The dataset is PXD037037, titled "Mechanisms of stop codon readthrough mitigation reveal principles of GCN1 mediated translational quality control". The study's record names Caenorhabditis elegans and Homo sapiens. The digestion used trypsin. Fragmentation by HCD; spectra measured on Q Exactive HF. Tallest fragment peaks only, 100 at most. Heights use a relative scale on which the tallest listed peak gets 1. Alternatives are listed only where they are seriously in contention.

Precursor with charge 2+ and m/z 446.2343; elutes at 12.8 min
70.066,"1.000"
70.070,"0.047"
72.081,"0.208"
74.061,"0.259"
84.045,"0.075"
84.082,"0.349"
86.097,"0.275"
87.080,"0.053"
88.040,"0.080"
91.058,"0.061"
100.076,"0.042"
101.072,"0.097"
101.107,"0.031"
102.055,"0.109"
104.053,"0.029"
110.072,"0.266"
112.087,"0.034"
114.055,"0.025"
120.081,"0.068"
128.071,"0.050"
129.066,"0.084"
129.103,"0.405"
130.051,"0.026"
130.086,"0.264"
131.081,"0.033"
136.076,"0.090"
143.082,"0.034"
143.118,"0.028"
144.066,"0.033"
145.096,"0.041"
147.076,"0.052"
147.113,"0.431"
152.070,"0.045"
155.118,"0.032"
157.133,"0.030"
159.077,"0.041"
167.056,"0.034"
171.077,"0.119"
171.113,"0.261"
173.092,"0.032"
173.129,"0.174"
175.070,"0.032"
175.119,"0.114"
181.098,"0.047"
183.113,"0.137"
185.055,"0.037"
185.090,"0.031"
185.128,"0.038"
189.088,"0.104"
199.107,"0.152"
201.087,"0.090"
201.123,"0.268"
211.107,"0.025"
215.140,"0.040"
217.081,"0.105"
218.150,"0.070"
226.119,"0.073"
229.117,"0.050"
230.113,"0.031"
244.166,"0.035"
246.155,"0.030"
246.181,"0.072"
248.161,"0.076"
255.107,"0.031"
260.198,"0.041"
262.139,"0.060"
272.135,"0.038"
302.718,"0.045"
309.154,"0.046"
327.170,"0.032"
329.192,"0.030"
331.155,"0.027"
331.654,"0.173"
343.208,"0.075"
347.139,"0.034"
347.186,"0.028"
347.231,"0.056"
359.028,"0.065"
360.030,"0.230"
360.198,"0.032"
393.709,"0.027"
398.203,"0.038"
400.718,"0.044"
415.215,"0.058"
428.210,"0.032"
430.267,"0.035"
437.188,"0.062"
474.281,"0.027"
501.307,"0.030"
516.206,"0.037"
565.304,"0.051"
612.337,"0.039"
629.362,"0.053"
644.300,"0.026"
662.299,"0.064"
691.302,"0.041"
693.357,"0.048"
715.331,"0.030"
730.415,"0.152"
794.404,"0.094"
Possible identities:
* PTQAM[+15.9949]VTK (secure)
PTMs: oxidation on M5 | Chemical formula: C37H66N10O13S | Monoisotopic mass: 890.4532 Da | Mass error: +1.0 ppm | Matched intensity: 47% | Bond coverage: 7 of 7 | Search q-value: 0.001 | Organism: Caenorhabditis elegans | Precursor neutral mass: 890.454 Da
Peak annotations:
Imm-P	70.07
Imm-V	72.08
Imm-T	74.06
Imm-Q-NH3	84.05
Imm-K-NH3	84.08
Imm-Q	101.07
Imm-K	101.11
Imm-M	104.05
y1-H2O	129.10
y1-NH3	130.09
y1	147.11
a2	171.11
b2-H2O	181.10
b2	199.11
y2	248.16
b3-H2O	309.15
b3	327.17
internal QAM[+15.9949]	347.14
y6 2+	347.19
y3	347.23
b4	398.20
y4-CH4SO	430.27
y5-CH4SO	501.31
y5	565.30
y6-CH4SO	629.36
b6	644.30
y6	693.36
y7	794.40